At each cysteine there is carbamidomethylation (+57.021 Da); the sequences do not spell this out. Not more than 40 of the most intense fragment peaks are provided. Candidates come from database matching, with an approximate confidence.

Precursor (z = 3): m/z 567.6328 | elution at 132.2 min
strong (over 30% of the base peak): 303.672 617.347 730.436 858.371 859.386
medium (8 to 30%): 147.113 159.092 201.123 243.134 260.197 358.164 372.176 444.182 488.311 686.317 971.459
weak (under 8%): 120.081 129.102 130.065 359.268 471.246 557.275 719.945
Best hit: GDDRIWDILEEVIK
Confidence: almost certain
Chemical formula: C76H121N19O25
Calculated monoisotopic mass: 1699.8781 Da
Error: -0.9 ppm
Source protein: DNA-directed RNA polymerase subunit beta' (rpoC, Q8DS47)
Protein positions: 394-407
Protein's organism: Streptococcus mutans
Neutral mass: 1699.877 Da
Order taken from the database: G1-R4
Fragment assignments:
ion	m/z
y1-H2O	129.102
y1	147.113
imm W	159.092
int. LE	243.134
y2	260.197
int. EEV	358.164
y3	359.268
b6^2	372.176
b4	444.182
int. DILE	471.246
y4	488.311
b5	557.275
y5	617.347
y6	730.436
b7	858.371
b8	971.459

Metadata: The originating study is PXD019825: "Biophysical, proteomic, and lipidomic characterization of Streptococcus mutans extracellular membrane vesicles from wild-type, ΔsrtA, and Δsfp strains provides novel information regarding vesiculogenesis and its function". Source species: Streptococcus mutans serotype C. The sample: material: cytoplasmic membrane; medium: Terleckyj defined medium; genotype: wild type. The protease here was trypsin. Instrument: Q Exactive HF.